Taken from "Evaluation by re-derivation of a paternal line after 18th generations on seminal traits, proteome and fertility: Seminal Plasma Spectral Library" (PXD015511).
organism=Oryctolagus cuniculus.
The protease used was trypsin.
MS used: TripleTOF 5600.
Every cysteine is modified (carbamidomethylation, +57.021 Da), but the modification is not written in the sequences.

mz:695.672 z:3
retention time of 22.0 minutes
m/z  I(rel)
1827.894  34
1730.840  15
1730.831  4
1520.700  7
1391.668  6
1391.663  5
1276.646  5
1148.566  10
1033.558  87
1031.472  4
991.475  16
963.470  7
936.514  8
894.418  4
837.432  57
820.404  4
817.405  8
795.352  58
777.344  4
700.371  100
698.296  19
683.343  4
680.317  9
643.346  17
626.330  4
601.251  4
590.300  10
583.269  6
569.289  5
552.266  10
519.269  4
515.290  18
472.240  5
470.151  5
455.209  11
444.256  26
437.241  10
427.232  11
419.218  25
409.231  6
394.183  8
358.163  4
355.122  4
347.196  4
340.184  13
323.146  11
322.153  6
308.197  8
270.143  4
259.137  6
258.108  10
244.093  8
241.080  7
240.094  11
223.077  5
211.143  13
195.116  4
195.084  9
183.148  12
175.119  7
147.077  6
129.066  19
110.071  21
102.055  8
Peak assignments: 700.371 [y7]; 1033.558 [y10]; 837.432 [y8]; 1827.894 [y17]; 444.256 [y4]; 419.218 [y8++]; 110.071 [Imm-H]; 698.296 [internal PLEDQD]; 515.290 [y5]; 643.346 [y6]; 1730.840 [y16]; 211.143 [internal PL]; 340.184 [internal PLE]; 183.148 [internal PL-CO]; 427.232 [y4-NH3]; 240.094 [b2-H2O]; 323.146 [internal HGQ]; 552.266 [internal PPLED]; 590.300 [internal PVHGQA]; 1148.566 [y11]; 437.241 [internal PPLE]; 258.108 [b2]; 244.093 [internal DQ]; 308.197 [internal PPL]; 936.514 [y9]; 394.183 [internal HGQA]; 102.055 [a1]; 817.405 [y15++]; 241.080 [b2-NH3]; 175.119 [y1]; 1520.700 [y14]; 259.137 [y2-NH3]; 1391.668 [y13]; 583.269 [internal PLEDQ]; 1276.646 [y12]; 777.344 [b14-NH3++]; 519.269 [internal PVHGQ]; 683.343 [y7-NH3]; 358.163 [internal LED]; 820.404 [y8-NH3]; 626.330 [y6-NH3]; 270.143 [internal PAT]
Peptide call: EQPPLEDQDPVHGQAPATR, 99%
PTMs: none | Calculated monoisotopic mass: 2083.9923 Da | Explained intensity: 77% | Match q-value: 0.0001 | Protein's organism: Oryctolagus cuniculus | Precursor neutral mass: 2083.994 Da | Residues whose order the peaks leave open: E1-Q2, P16-T18